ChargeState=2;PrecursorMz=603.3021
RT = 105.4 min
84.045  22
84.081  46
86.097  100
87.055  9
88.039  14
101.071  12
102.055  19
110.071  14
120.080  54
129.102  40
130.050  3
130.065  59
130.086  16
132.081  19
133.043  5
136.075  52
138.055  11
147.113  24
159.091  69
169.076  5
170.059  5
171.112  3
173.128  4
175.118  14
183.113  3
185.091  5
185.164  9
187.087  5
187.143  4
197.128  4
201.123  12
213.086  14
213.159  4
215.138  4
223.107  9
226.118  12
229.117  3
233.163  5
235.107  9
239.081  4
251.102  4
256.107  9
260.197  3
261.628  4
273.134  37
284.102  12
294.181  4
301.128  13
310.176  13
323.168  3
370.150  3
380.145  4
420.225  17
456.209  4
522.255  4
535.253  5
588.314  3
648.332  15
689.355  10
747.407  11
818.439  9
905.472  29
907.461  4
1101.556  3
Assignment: NWSAVLDC[+57.0215]LK (confident, 98%)
Modified residues: carbamidomethylation on C8; Chemical formula: C53H84N14O16S; Monoisotopic mass: 1204.5910 Da; Protein match: Pentatricopeptide repeat-containing protein (MEDL_7014, A0A8S3QDA2); Organism: Mytilus edulis; Observed mass: 1204.590 Da; Order not fixed by the main ion series: N1-W2
Assignments: immonium L/I (86.10), immonium W (159.09), immonium K-NH3 (84.08), y1-H2O (129.10), a2 (273.13), y8 (905.47), y1 (147.11), y3 (420.23), y1-NH3 (130.09), y5 (648.33), immonium D (88.04), b2 (301.13), b2-NH3 (284.10), y6 (747.41), a1 (87.06), y7 (818.44), immonium C(cam) (133.04), y4 (535.25), b3-H2O (370.15), y2 (260.20)

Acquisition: The sample was prepared from Mytilus edulis. Recorded for this sample: material: digestive gland mitochondria; extract: phosphoprotein enrichment; treatment: normoxic control. enzyme=trypsin. Acquired on Q Exactive.